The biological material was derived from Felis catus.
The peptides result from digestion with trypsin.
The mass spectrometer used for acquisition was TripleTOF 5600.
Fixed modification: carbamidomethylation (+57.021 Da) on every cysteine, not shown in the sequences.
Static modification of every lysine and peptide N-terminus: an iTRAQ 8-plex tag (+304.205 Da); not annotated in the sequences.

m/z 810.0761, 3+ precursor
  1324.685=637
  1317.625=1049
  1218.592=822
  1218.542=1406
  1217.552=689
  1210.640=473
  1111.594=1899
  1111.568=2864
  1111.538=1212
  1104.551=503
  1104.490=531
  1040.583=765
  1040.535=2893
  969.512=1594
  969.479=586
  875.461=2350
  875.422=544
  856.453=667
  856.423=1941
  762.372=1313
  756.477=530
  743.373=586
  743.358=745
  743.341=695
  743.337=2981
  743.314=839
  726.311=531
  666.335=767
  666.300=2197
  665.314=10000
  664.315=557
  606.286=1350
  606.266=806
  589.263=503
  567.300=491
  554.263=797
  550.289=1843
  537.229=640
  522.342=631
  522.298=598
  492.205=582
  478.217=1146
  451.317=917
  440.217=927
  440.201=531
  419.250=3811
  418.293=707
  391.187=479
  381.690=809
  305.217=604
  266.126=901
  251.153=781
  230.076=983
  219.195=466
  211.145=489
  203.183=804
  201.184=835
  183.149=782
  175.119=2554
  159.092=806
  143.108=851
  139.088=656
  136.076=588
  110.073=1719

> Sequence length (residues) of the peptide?
19 residues in total.

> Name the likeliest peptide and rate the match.
1. NMDPLNDNVAALLHQSTDR (0.99)

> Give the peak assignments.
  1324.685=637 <y_12>
  1317.625=1049 <b_9>
  1218.592=822 <b_8>
  1218.542=1406 <n/a>
  1217.552=689 <n/a>
  1210.640=473 <y_11>
  1111.594=1899 <y_10>
  1111.568=2864 <n/a>
  1111.538=1212 <n/a>
  1104.551=503 <b_7>
  1104.490=531 <n/a>
  1040.583=765 <n/a>
  1040.535=2893 <y_9>
  969.512=1594 <y_8>
  969.479=586 <n/a>
  875.461=2350 <b_5>
  875.422=544 <n/a>
  856.453=667 <n/a>
  856.423=1941 <y_7>
  762.372=1313 <b_4>
  756.477=530 <n/a>
  743.373=586 <n/a>
  743.358=745 <n/a>
  743.341=695 <y_6>
  743.337=2981 <n/a>
  743.314=839 <n/a>
  726.311=531 <y_6-NH3>
  666.335=767 <n/a>
  666.300=2197 <n/a>
  665.314=10000 <b_3>
  664.315=557 <n/a>
  606.286=1350 <y_5>
  606.266=806 <n/a>
  589.263=503 <y_5-NH3>
  567.300=491 <n/a>
  554.263=797 <n/a>
  550.289=1843 <b_2>
  537.229=640 <n/a>
  522.342=631 <n/a>
  522.298=598 <a_2>
  492.205=582 <n/a>
  478.217=1146 <y_4>
  451.317=917 <n/a>
  440.217=927 <n/a>
  440.201=531 <n/a>
  419.250=3811 <b_1>
  418.293=707 <n/a>
  391.187=479 <y_3>
  381.690=809 <n/a>
  305.217=604 <n/a>
  266.126=901 <n/a>
  251.153=781 <n/a>
  230.076=983 <internal ND>
  219.195=466 <n/a>
  211.145=489 <internal PL>
  203.183=804 <n/a>
  201.184=835 <n/a>
  183.149=782 <internal PL-CO>
  175.119=2554 <y_1>
  159.092=806 <n/a>
  143.108=851 <n/a>
  139.088=656 <n/a>
  136.076=588 <n/a>
  110.073=1719 <H immonium>

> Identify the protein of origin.
Myosin heavy chain 14 (MYH14, A0ABI8A7B1), residues 566 to 584.

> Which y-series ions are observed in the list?
y1, y3, y4, y5, y6, y7, y8, y9, y10, y11 and y12.